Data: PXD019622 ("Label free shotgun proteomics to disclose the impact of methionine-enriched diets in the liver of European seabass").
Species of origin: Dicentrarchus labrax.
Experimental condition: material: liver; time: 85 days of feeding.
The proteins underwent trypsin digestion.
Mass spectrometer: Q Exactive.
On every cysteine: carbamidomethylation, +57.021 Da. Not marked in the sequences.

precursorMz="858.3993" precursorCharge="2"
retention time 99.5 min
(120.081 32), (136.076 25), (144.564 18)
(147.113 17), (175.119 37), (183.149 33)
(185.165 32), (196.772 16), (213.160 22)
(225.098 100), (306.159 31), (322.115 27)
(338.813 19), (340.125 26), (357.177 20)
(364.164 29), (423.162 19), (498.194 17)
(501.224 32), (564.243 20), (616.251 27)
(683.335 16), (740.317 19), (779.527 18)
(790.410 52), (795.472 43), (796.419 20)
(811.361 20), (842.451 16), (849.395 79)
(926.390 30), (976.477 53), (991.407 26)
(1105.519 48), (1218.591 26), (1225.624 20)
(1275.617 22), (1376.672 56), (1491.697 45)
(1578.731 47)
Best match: HSDTGLEADILEEMR
Est. probability: 0.99
Modified residues: none
Chemical formula: C70H114N20O28S
Theoretical neutral mass: 1714.7832 Da
Intensity explained: 62%
Order not shown by the fragments: none
Peak identities:
175.119	y1
225.098	b2
306.159	y2
322.115	b3-H2O
340.125	b3
423.162	b4-H2O
498.194	b5
564.243	y4
740.317	b7
790.410	y6
811.361	b8
849.395	precursor-H2O++
926.390	b9
976.477	y8
1105.519	y9
1218.591	y10
1275.617	y11
1376.672	y12
1491.697	y13
1578.731	y14